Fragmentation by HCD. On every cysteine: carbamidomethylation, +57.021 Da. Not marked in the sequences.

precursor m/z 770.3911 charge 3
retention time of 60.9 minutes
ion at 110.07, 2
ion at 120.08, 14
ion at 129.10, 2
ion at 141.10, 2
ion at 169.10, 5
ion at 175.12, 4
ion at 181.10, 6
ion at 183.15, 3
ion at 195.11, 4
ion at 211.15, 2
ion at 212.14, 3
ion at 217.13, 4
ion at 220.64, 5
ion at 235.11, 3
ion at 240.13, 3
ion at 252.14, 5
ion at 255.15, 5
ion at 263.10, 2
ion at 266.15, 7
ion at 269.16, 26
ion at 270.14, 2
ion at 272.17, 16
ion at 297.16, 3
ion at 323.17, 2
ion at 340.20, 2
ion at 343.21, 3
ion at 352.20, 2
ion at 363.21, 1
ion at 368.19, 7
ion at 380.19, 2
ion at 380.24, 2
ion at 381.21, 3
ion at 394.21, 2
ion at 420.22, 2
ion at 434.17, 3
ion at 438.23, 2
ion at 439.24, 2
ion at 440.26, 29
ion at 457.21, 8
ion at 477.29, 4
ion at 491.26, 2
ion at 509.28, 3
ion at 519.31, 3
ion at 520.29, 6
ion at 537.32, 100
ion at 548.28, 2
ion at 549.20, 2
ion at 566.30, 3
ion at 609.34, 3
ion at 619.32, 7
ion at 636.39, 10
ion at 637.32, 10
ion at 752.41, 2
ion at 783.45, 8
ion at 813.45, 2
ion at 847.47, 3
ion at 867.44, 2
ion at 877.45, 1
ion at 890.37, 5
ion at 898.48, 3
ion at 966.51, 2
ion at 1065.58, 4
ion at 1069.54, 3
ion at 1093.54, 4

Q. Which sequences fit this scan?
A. PTAPAAGAPLMDFGNDFVPPAPR
Reliability: 0.90

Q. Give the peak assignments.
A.
537.32,y5+
440.26,y4+
269.16,y5++
272.17,y2+
120.08,Imm-F
636.39,y6+
457.21,internal PLMD
783.45,y7+
266.15,internal PPA
619.32,b8-H2O+
368.19,internal PAAGA
181.10,b2-H2O+
520.29,y5-NH3+
220.64,y4++
255.15,y2-NH3+
252.14,b3-H2O+
169.10,internal AP
175.12,y1+
195.11,internal PP
1093.54,b12+
1069.54,y10+
509.28,b6+
235.11,internal DF-CO
183.15,internal PL-CO
240.13,internal APA
898.48,y8+
847.47,b10+
297.16,internal PAAG
343.21,y3+
434.17,internal DFGN
566.30,b7+
141.10,internal AP-CO
211.15,internal PL
548.28,b7-H2O+
270.14,b3+
263.10,internal DF
438.23,b5+
420.22,b5-H2O+
491.26,b6-H2O+

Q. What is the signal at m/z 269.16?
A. The peak at m/z 269.16 comes from y5++, that is, the last 5 residues (PPAPR), charge 2+.

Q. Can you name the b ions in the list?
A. b3, b5, b6, b7, b10 and b12.

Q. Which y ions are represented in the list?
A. y1, y2, y3, y4, y5, y6, y7, y8 and y10.